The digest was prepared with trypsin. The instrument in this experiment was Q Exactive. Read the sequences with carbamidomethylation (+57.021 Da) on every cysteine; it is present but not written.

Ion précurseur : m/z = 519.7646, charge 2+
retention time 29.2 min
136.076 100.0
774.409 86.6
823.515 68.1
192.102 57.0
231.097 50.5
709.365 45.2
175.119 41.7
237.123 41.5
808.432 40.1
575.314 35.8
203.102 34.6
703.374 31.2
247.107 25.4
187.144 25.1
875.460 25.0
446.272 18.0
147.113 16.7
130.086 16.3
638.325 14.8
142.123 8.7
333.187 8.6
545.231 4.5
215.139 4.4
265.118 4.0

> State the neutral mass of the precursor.
M = (m/z − 1.00728) × 2 = 1037.515 Da.

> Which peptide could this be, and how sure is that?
{"YTAQEISAR": "confident, 99%"}

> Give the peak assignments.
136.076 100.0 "immonium Y"
774.409 86.6 "y7"
823.515 68.1 "n/a"
192.102 57.0 "n/a"
231.097 50.5 "n/a"
709.365 45.2 "n/a"
175.119 41.7 "y1"
237.123 41.5 "a2"
808.432 40.1 "n/a"
575.314 35.8 "y5"
203.102 34.6 "n/a"
703.374 31.2 "y6"
247.107 25.4 "b2-18"
187.144 25.1 "n/a"
875.460 25.0 "y8"
446.272 18.0 "y4"
147.113 16.7 "n/a"
130.086 16.3 "n/a"
638.325 14.8 "n/a"
142.123 8.7 "n/a"
333.187 8.6 "y3"
545.231 4.5 "n/a"
215.139 4.4 "n/a"
265.118 4.0 "b2"

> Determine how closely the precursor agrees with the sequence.
Theoretical m/z = 519.7644, thus error = +0.5 ppm.